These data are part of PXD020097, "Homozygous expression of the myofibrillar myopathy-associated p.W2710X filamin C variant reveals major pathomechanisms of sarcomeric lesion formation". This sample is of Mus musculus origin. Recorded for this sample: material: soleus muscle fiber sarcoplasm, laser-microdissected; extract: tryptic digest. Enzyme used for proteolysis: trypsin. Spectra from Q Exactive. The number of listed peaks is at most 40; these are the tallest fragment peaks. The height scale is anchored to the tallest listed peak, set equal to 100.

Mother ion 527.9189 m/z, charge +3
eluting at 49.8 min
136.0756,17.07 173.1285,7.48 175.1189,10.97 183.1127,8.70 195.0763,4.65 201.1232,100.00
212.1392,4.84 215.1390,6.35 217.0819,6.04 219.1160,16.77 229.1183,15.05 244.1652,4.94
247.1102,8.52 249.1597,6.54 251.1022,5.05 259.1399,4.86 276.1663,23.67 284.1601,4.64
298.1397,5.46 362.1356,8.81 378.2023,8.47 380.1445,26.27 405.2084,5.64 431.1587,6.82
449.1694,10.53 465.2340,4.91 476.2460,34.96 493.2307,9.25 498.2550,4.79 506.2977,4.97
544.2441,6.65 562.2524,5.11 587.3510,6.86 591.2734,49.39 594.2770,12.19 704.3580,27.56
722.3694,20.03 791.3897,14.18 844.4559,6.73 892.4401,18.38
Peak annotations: y1 = 175.1189; y2 = 276.1663; y3 = 405.2084; y4 = 476.2460; y5 = 591.2734; y6 = 704.3580; y7 = 791.3897; y8 = 892.4401; b2 = 247.1102; b3 = 362.1356; b4 = 449.1694; b5 = 562.2524; y2-NH3 = 259.1399; b2-CH4SO = 183.1127; b3-CH4SO = 298.1397; b4-H2O = 431.1587; b5-CH4SO = 498.2550; b5-H2O = 544.2441; a2 = 219.1160; internal SL-CO = 173.1285; internal SL = 201.1232; internal LD = 229.1183
Plausible peptides:
  M(+15.99)VDSLQTSLDAETR: very strong
Mods: oxidation on M1 | Molecular formula: C63H108N18O27S | Monoisotopic mass: 1580.7352 Da | Error: -0.2 ppm | Matched intensity: 71% | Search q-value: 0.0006 | Measured neutral mass: 1580.735 Da